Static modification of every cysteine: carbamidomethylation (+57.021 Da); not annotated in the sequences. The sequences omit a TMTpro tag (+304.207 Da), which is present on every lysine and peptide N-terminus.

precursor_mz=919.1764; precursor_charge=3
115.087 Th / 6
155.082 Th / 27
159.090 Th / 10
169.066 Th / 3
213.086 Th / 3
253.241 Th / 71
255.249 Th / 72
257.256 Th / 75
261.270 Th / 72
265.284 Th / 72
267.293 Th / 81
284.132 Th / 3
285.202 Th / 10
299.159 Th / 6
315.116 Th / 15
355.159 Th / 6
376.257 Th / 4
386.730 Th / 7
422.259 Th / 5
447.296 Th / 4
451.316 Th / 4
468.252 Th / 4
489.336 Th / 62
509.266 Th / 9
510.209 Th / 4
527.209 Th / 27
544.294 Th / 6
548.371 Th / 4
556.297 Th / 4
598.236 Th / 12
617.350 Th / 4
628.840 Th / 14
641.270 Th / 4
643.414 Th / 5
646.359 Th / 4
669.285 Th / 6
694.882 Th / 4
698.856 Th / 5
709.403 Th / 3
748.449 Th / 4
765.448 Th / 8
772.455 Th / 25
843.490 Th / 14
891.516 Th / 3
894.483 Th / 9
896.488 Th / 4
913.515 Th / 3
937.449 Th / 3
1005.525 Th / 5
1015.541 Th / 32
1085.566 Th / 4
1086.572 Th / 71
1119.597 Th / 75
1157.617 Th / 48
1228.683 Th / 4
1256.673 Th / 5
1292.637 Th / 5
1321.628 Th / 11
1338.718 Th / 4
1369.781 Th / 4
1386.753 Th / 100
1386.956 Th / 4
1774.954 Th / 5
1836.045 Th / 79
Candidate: AIPGEAGDAAVLPGLPQEGQEK, confident
Precursor error: +0.9 ppm
Share of listed intensity explained: 41%
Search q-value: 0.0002
Order not fixed by the main ion series: G7-D8, P13-L15, P16-Q17, G19-E21
Annotation: 451.316 y(1); 765.448 y(4); 894.483 y(5); 1119.597 y(7); 1386.753 y(10); 1085.566 y(19)++; 376.257 b(1); 489.336 b(2); 643.414 b(4); 772.455 b(5); 843.490 b(6); 1015.541 b(8); 1086.572 b(9); 1157.617 b(10); 1256.673 b(11); 1369.781 b(12); 1005.525 y(6)-NH3; 1228.683 a(11); 913.515 prec-NH3+++; 355.159 internal PQE; 527.209 internal PGEAGD; 669.285 internal PQEGQE

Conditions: The sample under study is from Cricetulus griseus. The sample: run type: fraction series; strain: CHO-K1 GS; material: cells; extract: tryptic peptides, high pH reversed-phase fraction; fraction: fraction 2. The peptides come from proteins digested with trypsin. Instrument used: timsTOF Pro.